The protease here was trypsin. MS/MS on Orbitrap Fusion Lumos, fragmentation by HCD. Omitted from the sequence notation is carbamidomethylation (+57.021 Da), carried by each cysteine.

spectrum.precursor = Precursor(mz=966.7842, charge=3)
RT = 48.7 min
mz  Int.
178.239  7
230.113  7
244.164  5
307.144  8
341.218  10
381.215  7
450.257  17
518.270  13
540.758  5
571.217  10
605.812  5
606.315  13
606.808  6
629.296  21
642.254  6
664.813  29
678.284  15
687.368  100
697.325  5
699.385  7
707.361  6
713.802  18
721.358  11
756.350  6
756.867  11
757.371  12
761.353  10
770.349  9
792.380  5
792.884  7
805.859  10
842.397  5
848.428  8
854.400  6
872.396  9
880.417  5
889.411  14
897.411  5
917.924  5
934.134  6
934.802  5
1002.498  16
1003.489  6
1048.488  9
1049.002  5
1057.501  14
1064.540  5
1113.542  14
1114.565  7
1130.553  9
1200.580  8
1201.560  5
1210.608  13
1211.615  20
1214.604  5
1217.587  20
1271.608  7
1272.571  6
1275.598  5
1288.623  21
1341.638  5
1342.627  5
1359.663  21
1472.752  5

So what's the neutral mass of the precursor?
That works out to 2897.331 Da: (m/z − 1.00728) × 3.

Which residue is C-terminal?
Lysine [K].

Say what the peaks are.
381.215 [y3]; 518.270 [y4]; 761.353 [y6]; 889.411 [y7]; 1002.498 [y8]; 1130.553 [y9]; 1217.587 [y10]; 1288.623 [y11]; 1359.663 [y12]; 1472.752 [y13]; 1057.501 [y19^2]; 450.257 [b4]; 540.758 [b10^2]; 678.284 [b12^2]; 713.802 [b13^2]; 770.349 [b14^2]; 805.859 [b15^2]; 629.296 [y5-18]; 872.396 [y7-17]; 1113.542 [y9-17]; 1200.580 [y10-17]; 1271.608 [y11-17]; 1341.638 [y12-18]; 1342.627 [y12-17]; 1048.488 [y19-18^2]; 1049.002 [y19-17^2]; 687.368 [b7-98]; 664.813 [b13-98^2]; 721.358 [b14-98^2]; 756.867 [b15-98^2]; 792.380 [b16-98^2]; 934.134 [precursor-98^3]; 230.113 [int(AAS)]; 571.217 [int(PPTCD)]; 642.254 [int(PPTCDA)]; 757.371 [b15-98^2 13C]; 792.884 [b16-98^2 13C]

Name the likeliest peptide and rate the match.
1. HGVRPGT[+79.9663]PPTCDALAASQLQNEHSFK	98%

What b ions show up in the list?
b4, b10, b12, b13, b14 and b15.

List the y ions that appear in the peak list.
y3, y4, y6, y7, y8, y9, y10, y11, y12, y13 and y19.

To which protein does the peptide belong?
Adhesion G protein-coupled receptor A1 (Adgra1, Q8C4G9), residues 233 to 258.

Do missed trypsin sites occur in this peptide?
None.